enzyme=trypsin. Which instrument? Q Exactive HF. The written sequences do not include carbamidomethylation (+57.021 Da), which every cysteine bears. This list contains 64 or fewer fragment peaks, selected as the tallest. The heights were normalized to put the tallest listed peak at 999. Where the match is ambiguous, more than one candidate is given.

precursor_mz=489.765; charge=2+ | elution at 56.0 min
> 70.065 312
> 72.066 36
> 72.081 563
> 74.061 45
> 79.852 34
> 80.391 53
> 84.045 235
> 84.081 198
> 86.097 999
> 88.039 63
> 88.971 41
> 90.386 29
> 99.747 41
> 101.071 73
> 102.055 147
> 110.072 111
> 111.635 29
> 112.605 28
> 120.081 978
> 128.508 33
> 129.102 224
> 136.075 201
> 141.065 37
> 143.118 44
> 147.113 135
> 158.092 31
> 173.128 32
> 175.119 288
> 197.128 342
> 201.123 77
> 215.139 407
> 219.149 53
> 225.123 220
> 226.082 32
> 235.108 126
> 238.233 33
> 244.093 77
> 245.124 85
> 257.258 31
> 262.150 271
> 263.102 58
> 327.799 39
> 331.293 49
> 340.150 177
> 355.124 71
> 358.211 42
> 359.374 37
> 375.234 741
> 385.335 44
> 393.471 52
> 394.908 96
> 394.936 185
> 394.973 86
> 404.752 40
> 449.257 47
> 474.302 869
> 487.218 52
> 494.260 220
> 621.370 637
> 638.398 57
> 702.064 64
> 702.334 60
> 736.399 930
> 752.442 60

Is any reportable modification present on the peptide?
The answer is no.

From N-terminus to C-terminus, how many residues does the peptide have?
Residue count: 8.

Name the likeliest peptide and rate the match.
ELDFVLSR
Chance of being right: 99%
Next best: nothing close

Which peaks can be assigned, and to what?
y1 175.119, y2 262.150, y3 375.234, y4 474.302, y5 621.370, y6 736.399, y1-NH3 158.092, y2-NH3 245.124, y3-NH3 358.211, b2-H2O 225.123, b3-H2O 340.150, b4-H2O 487.218, a1 102.055, a2 215.139, LS-CO internal 173.128, LS internal 201.123, DF-CO internal 235.108, DF internal 263.102, immonium V 72.081, immonium E-H2O 84.045, immonium L/I 86.097, immonium D 88.039, immonium F 120.081